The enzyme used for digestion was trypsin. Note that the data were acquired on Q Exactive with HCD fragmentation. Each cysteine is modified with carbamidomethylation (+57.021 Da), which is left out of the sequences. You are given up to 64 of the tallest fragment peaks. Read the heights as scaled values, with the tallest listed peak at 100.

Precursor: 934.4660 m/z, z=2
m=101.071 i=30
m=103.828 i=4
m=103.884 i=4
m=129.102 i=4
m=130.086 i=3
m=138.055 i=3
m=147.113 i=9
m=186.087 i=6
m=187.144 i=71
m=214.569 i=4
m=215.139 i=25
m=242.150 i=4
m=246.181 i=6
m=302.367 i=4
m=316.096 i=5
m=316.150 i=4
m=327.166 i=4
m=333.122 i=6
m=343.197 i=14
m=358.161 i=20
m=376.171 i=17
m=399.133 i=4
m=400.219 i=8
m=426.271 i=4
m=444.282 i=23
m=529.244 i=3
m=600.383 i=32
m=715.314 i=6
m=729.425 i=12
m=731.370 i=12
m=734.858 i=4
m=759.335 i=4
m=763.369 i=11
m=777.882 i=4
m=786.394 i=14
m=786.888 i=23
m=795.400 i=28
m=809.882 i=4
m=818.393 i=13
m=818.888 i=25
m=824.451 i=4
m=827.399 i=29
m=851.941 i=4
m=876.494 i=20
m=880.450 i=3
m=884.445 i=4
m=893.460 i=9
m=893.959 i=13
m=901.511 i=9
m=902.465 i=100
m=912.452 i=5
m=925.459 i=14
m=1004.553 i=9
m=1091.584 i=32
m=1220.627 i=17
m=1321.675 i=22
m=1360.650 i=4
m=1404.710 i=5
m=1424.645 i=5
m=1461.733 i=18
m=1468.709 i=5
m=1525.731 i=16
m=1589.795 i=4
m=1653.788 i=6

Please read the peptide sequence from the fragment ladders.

From precursor m/z 934.4660 and charge 2+, the neutral mass comes to 1866.917 Da.

Reading from the C-terminal end, the y series starts at water plus a proton (19.018):
y1 147.113: +128.095 = K
y2 246.181: +99.068 = V
y4 444.282: +198.101 = a gap that fits P + T (order open)
y5 600.383: +156.101 = R
y6 729.425: +129.042 = E
y7 876.494: +147.069 = F
y8 1004.553: +128.059 = Q
y9 1091.584: +87.031 = S
y10 1220.627: +129.043 = E
y11 1321.675: +101.048 = T
y12 1468.709: +147.034 = M(+15.99)
y13 1525.731: +57.022 = G
y14 1653.788: +128.057 = Q
Whole peptide (MH+) minus the last y ion: 214.14 = a gap that fits L/I + T (order open)

The b ladder begins at 1.007 (a proton) and is read from the N-terminus:
b2 215.139: +214.132 = a gap that fits L/I + T (order open)
b3 343.197: +128.058 = Q
b4 400.219: +57.022 = G
b? 1424.645: +1024.426 = residues left unassigned

From these steps alone: [214.132]QGM[+15.9949]TESQFER[198.101]VK.

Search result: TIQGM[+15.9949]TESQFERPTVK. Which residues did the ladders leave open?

214.132 Da is TI, whose residues add up to 214.132.
198.101 Da is PT, whose residues add up to 198.100.
Its calculated mass is 1866.915 Da, and the precursor gives 1866.917.

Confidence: almost certain, 99%
Ions assigned:
902.465	p-CH4SO 2+
187.144	a2
1091.584	y9
600.383	y5
101.071	Imm-Q
827.399	y14 2+
795.400	y14-CH4SO 2+
215.139	b2
818.888	y14-NH3 2+
444.282	y4
1321.675	y11
876.494	y7
1461.733	y13-CH4SO
1220.627	y10
1525.731	y13
343.197	b3
925.459	p-H2O 2+
818.393	y14-H2O 2+
731.370	y13-CH4SO 2+
729.425	y6
763.369	y13 2+
1004.553	y8
147.113	y1
400.219	b4
246.181	y2
333.122	QGM[+15.9949] internal
186.087	QG internal
1653.788	y14
1424.645	b12
1468.709	y12
1404.710	y12-CH4SO
426.271	y4-H2O
1589.795	y14-CH4SO
1360.650	b12-CH4SO
242.150	IQ internal
734.858	y12 2+
759.335	b7-H2O
129.102	y1-H2O
529.244	b5-H2O
130.086	y1-NH3